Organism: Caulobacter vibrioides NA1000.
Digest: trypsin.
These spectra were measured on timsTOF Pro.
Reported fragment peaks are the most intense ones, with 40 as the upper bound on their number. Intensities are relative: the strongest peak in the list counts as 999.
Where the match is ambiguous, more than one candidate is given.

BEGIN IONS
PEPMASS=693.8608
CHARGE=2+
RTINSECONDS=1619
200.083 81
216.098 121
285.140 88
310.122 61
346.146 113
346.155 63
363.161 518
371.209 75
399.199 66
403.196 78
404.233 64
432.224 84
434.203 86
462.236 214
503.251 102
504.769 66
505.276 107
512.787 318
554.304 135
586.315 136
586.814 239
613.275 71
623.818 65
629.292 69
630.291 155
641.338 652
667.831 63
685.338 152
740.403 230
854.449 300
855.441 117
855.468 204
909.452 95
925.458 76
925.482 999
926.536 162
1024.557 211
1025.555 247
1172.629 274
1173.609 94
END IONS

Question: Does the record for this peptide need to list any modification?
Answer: No, there is none to report.

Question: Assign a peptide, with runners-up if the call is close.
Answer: SQFVANVSHEIR
Conf.: 0.99

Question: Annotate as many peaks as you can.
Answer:
| m/z | ion |
|---|---|
| 216.098 | b_2+ |
| 432.224 | int. FVAN |
| 462.236 | b_4+ |
| 512.787 | y_9++ |
| 554.304 | y_4+ |
| 586.315 | y_10++ |
| 630.291 | b_6-NH3+ |
| 641.338 | y_5+ |
| 740.403 | y_6+ |
| 854.449 | y_7+ |
| 925.482 | y_8+ |
| 1024.557 | y_9+ |
| 1025.555 | y_9+ 13C |

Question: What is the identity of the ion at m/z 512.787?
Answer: The signal at m/z 512.787 is annotated y_9++: the last 9 residues (VANVSHEIR), charge 2+.

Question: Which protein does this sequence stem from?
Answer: histidine kinase (CCNA_03066, A0A0H3CC97), residues 325 to 336.

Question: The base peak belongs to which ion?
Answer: The peak at m/z 925.482 comes from y_8+, that is, the last 8 residues (ANVSHEIR), charge 1+.